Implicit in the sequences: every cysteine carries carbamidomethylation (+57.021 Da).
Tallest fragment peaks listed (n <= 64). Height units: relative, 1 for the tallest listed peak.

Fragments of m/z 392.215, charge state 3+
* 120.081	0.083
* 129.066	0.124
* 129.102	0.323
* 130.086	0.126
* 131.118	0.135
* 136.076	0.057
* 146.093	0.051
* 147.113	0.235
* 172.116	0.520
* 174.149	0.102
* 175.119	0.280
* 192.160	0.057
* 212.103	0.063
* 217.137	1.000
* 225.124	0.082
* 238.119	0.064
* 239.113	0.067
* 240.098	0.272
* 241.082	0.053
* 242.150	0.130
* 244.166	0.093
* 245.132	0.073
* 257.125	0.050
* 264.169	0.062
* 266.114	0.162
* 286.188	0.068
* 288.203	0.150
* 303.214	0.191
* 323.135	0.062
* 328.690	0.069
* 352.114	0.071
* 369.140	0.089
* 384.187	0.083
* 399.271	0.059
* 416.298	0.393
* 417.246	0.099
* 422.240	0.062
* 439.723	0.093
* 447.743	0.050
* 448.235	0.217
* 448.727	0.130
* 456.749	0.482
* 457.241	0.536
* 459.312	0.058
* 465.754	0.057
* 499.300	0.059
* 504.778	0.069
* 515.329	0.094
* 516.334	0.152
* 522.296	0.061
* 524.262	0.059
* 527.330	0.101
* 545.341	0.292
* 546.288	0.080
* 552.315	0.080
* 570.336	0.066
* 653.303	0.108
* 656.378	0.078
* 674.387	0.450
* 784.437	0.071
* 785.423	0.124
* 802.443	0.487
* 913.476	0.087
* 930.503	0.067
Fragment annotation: 129.10 [y1-18] | 130.09 [y1-17] | 147.11 [y1] | 217.14 [a2] | 242.15 [internal-IQ] | 245.13 [b2] | 257.13 [internal-QQ] | 264.17 [y4-18^2] | 286.19 [y2-17] | 303.21 [y2] | 328.69 [y5-18^2] | 399.27 [y3-17] | 416.30 [y3] | 456.75 [y7-18^2] | 457.24 [y7-17^2] | 465.75 [y7^2] | 522.30 [y8^2] | 527.33 [y4-18] | 545.34 [y4] | 656.38 [y5-18] | 674.39 [y5] | 784.44 [y6-18] | 785.42 [y6-17] | 802.44 [y6] | 913.48 [y7-17] | 930.50 [y7]
Candidate peptides: {"MIQQEEIRK": 0.99}
Modifications: none

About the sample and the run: The sample was obtained from Homo sapiens. Sample details: clinical group: histologically normal; time: adult; material: testis; extract: basic reversed-phase peptide fractionation; method: basic reversed-phase fractionation, LTQ Orbitrap Elite; fraction: 21. Digestion enzyme: trypsin. MS2 fragmentation method: HCD.